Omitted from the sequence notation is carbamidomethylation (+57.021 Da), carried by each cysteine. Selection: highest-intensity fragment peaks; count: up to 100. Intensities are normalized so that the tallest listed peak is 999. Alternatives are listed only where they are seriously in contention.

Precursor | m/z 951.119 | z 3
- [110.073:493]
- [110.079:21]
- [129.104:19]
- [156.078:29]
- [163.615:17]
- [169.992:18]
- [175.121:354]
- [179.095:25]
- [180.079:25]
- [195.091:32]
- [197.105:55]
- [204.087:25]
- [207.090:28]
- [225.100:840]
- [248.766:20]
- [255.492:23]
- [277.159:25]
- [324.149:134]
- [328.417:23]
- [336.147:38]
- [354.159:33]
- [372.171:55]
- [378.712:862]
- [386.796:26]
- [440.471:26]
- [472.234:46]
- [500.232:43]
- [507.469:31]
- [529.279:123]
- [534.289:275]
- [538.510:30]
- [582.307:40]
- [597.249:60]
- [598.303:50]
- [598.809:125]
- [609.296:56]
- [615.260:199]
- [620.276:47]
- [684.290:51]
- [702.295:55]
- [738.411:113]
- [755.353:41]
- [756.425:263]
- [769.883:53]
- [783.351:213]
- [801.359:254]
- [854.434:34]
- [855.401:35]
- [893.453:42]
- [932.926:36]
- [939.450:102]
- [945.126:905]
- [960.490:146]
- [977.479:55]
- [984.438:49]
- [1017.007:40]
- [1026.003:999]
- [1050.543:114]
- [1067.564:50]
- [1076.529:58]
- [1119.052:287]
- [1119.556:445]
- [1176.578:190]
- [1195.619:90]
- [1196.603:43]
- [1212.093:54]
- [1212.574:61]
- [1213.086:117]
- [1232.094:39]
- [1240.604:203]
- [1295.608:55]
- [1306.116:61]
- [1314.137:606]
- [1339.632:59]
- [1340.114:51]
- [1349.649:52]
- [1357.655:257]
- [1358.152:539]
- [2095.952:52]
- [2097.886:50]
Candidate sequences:
#1 HSFGADSVPANTENEVEPVDARPAADR - near certain, 99%
Modified residues: none | Chemical formula: C119H183N37O45 | Protein: Amyloid-beta precursor protein (APP, P05067) | Protein positions: 622-648 | Order not fixed by the main ion series: A10-E13, N14-V16, P18-D20, A21-R22, P23-D26
Matched peaks:
110.073	imm. H
175.121	y1
197.105	a2
207.090	b2-H2O
225.100	b2
354.159	b3-H2O
372.171	b3
378.712	y7++
472.234	a5
500.232	b5
529.279	y5
534.289	y10++
597.249	b6-H2O
598.809	y11++
615.260	b6
684.290	b7-H2O
702.295	b7
738.411	y7-H2O
756.425	y7
769.883	y14++
783.351	b8-H2O
801.359	b8
854.434	y8-NH3
932.926	b18-NH3++
945.126	parent-H2O+++
977.479	y18++
1017.007	y19-H2O++
1026.003	y19++
1050.543	y10-NH3
1067.564	y10
1119.052	y21++
1119.556	y21++ iso1
1176.578	y22++
1196.603	y11
1212.093	y23++
1232.094	y24-NH3++
1240.604	y24++
1314.137	y25++
1357.655	y26++
1358.152	y26++ iso1
2095.952	b20

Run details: Sample: Homo sapiens. The fragmentation method was HCD.